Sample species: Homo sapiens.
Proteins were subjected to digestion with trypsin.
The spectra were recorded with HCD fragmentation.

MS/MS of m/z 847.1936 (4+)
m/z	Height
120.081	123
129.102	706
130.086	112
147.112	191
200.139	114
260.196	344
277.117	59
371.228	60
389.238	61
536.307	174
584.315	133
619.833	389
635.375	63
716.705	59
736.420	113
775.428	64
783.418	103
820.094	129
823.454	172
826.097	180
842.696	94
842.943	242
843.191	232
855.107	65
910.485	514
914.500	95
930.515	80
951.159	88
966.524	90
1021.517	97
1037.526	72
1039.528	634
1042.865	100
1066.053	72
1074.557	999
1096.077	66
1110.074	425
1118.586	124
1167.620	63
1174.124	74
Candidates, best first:
#1 (ac)-MDVFLMIRRHKTTIFTDAKESSTVFELK: probable, 90%
PTMs: acetylation on the N-terminus; Precursor mass error: -3.6 ppm; Intensity explained: 88%; Backbone bonds with an ion: 12 of 27; Protein: Elongin-B (ELOB, Q15370); Location: 1-28; Taxon: Homo sapiens; Order not shown by the fragments: M1-F15, T16-D17
Fragment assignments:
  1074.557 b17 2+
  129.102 y1-H2O
  1039.528 y9
  910.485 y8
  1110.074 b18 2+
  619.833 y11 2+
  260.196 y2
  842.943 precursor-NH3 4+
  843.191 precursor-NH3 4+ isotope
  147.112 y1
  826.097 b20 3+
  536.307 y4
  823.454 y7
  584.315 y10 2+
  120.081 Imm-F
  200.139 internal-AK
  736.420 y6
  130.086 y1-NH3
  1042.865 b26 3+
  1021.517 y9-H2O
  842.696 precursor-H2O 4+
  966.524 b15 2+
  1174.124 b19 2+
  855.107 b21 3+
  635.375 y5
  1167.620 y10
  389.238 y3
  371.228 y3-H2O
  716.705 b17 3+
  277.117 internal-FE